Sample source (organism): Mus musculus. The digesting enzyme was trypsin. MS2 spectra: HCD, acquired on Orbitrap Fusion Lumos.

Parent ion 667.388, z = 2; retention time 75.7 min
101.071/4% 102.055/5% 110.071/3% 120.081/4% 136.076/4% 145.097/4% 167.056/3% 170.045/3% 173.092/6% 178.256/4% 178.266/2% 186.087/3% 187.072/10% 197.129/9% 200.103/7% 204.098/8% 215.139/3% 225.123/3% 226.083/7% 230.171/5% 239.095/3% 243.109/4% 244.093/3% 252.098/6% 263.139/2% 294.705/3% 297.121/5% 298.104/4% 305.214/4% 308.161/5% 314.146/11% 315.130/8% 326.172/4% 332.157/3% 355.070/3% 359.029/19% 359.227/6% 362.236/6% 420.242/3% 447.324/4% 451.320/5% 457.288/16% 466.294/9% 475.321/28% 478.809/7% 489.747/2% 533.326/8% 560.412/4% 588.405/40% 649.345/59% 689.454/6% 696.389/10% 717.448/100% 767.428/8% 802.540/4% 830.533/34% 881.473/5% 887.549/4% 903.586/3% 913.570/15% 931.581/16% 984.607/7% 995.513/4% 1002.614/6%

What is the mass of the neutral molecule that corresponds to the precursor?
1332.761 Da [(m/z − 1.00728) × 2].

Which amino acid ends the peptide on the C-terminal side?
Alanine [A].

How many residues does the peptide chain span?
Length: 10 residues.

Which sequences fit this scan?
[+304.2071]-GLLELTAQNA
Probability: 99%
Other possibilities: none found

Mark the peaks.
immonium Q 101.071, immonium E 102.055, TA-CO internal 145.097, TA internal 173.092, y2-H2O 186.087, y2-NH3 187.072, LT-H2O internal 197.129, AQ internal 200.103, y2 204.098, LT internal 215.139, QN internal 243.109, whole tag 305.214, y3-H2O 314.146, y3-NH3 315.130, y3 332.157, b1 362.236, a2 447.324, b2 475.321, a3 560.412, b3 588.405, a4 689.454, b4 717.448, a5 802.540, b5 830.533, a6 903.586, b6-H2O 913.570, b6 931.581, b7-H2O 984.607, b7 1002.614